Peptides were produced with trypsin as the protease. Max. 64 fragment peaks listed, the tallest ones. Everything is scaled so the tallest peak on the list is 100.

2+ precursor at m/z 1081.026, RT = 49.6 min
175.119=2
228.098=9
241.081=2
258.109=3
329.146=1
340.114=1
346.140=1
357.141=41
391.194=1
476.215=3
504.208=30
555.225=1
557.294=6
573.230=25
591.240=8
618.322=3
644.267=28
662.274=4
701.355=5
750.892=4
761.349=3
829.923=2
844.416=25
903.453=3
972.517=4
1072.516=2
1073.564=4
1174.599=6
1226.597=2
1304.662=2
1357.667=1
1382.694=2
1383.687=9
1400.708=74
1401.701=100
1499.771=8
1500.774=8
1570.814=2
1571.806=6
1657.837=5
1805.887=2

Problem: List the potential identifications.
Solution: [Acetyl]-GQEFSAVPETTKPENLSER, probability 0.99

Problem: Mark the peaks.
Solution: y12 13C (1401.701), y12 (1400.708), b3 (357.141), b4 (504.208), b6-18 (644.267), y7 (844.416), b5-18 (573.230), y12-17 (1383.687), b2 (228.098), b5 (591.240), y13 13C (1500.774), y13 (1499.771), internal PETTK (557.294), y10 (1174.599), y15 (1657.837), y8 (972.517), y9 (1073.564), b6 (662.274), y5 (618.322), a4 (476.215), internal QE (258.109), b7 (761.349), y1 (175.119), p-17^2+ (1072.516), y14 (1570.814), y12-18 (1382.694), a3 (329.146), y3 (391.194), b3-17 (340.114)